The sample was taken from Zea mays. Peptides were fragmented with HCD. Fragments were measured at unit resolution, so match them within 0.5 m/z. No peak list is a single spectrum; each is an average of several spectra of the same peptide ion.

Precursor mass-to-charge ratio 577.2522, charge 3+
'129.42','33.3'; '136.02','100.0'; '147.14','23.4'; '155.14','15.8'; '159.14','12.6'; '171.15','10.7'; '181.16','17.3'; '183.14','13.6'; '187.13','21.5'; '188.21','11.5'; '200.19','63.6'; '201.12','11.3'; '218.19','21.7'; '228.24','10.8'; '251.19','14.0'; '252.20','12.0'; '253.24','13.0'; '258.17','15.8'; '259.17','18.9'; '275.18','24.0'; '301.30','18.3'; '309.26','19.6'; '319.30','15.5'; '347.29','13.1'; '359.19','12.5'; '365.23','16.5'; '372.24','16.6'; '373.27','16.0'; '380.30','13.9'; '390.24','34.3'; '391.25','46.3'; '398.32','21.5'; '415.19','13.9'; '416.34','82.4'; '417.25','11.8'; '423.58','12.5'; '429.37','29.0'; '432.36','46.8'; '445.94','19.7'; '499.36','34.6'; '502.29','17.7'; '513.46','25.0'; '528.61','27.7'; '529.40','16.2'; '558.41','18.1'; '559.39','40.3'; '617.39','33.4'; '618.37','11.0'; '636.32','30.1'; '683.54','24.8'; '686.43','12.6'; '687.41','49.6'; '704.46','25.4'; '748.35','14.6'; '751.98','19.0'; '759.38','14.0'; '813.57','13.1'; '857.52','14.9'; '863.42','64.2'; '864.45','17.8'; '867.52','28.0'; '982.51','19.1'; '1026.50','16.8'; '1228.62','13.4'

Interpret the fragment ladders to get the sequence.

The precursor ion at m/z 577.2522 carries charge 3+, so its neutral mass is 1728.735 Da.

Start at 19.018 (water plus a proton) and follow the y series from the C-terminus:
y1 147.14: +128.12 = K/Q
y2 218.19: +71.05 = A
y3 319.30: +101.11 = T
y4 416.34: +97.04 = P
y? 704.46: +288.12 = a stretch of undetermined residues
y? 867.52: +163.06 = Y
y? 982.51: +114.99 = D
y? 1228.62: +246.11 = a gap that could be D + M, or F + V, or M(+15.99) + V
From the final y ion to the full peptide (MH+): 501.12 = a stretch of undetermined residues

b ions: N-terminus first, starting mass one proton (1.007):
b2 228.24: +227.23 = a gap that could be A + R, or K/Q + V, or L/I + N
b3 365.23: +136.99 = H
b4 502.29: +137.06 = H
b5 617.39: +115.10 = D
b6 748.35: +130.96 = M
b7 863.42: +115.07 = D
b8 1026.50: +163.08 = Y

These singly charged ions give only part of the sequence: {227.23}HHDMDY{288.12}PTA(K/Q).

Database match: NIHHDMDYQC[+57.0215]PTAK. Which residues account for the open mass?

Gap 227.23 -> NI (227.127)
Gap 288.12 -> QC[+57.0215] (288.089)
The peptide's calculated mass is 1728.735 Da.

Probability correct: 99%
Labelled peaks:
147.14	y(1)+
218.19	y(2)+
319.30	y(3)+
416.34	y(4)+
704.46	y(6)+
867.52	y(7)+
982.51	y(8)+
1228.62	y(10)+
683.54	y(11)++
751.98	y(12)++
228.24	b(2)+
365.23	b(3)+
183.14	b(3)++
502.29	b(4)+
617.39	b(5)+
309.26	b(5)++
748.35	b(6)+
863.42	b(7)+
432.36	b(7)++
1026.50	b(8)+
301.30	y(3)-H2O+
398.32	y(4)-H2O+
686.43	y(6)-H2O+
687.41	y(6)-NH3+
347.29	b(3)-H2O+
200.19	a(2)+ or y(2)-H2O+
136.02	immonium Y
417.25	y(4)+ isotope
618.37	b(5)+ isotope
864.45	b(7)+ isotope